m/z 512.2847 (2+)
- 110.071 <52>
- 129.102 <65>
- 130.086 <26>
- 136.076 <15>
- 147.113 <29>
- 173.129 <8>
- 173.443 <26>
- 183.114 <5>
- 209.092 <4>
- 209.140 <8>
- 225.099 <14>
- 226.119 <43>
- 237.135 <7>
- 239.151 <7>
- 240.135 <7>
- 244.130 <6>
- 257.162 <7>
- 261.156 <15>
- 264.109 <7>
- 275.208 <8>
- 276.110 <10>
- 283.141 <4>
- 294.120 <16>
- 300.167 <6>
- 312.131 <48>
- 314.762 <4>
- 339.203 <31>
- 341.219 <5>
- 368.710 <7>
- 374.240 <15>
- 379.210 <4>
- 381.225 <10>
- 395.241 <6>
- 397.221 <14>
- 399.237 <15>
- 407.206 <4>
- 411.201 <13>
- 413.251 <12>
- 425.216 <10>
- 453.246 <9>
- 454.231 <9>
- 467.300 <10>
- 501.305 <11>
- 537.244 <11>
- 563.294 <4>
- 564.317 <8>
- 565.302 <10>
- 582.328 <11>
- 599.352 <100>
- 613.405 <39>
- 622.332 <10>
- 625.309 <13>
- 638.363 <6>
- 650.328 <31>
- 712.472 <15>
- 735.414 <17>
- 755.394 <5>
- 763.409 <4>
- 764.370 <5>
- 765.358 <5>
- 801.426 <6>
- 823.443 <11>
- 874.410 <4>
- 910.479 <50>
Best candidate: ISSHPQINK
Reliability: high
Runners-up: none
Calculated mass: 1022.5509 Da
Share of listed intensity explained: 60%
Cleavages seen: 7 of 8
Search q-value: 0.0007
Protein: Retinaldehyde dehydrogenase 3 (ALDH1A3, P47895)
Residues: 244-252
Taxon: Homo sapiens
Order not shown by the fragments: P5-Q6
Fragment ions: Imm-H = 110.071, y1-H2O = 129.102, y1-NH3 = 130.086, y1 = 147.113, a2 = 173.129, b2-H2O = 183.114, y2-NH3 = 244.130, y2 = 261.156, SSH-H2O internal = 294.120, SSH internal = 312.131, PQI internal = 339.203, y6^2+ = 368.710, y3 = 374.240, a4 = 397.221, b4-H2O = 407.206, b4 = 425.216, PQIN internal = 453.246, y5-NH3 = 582.328, y5 = 599.352, a6 = 622.332, b6 = 650.328, a7 = 735.414, b7 = 763.409, y7 = 823.443, y8 = 910.479

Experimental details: Species: Homo sapiens. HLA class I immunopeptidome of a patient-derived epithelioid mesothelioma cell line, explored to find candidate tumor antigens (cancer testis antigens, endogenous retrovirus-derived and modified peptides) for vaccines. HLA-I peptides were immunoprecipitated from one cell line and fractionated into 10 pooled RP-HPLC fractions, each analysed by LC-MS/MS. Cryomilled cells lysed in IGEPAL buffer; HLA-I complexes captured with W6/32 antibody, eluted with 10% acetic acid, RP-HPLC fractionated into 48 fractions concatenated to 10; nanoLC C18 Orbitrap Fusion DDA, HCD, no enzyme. The peptides were not produced by a protease digestion step. The instrument in this experiment was Orbitrap Fusion.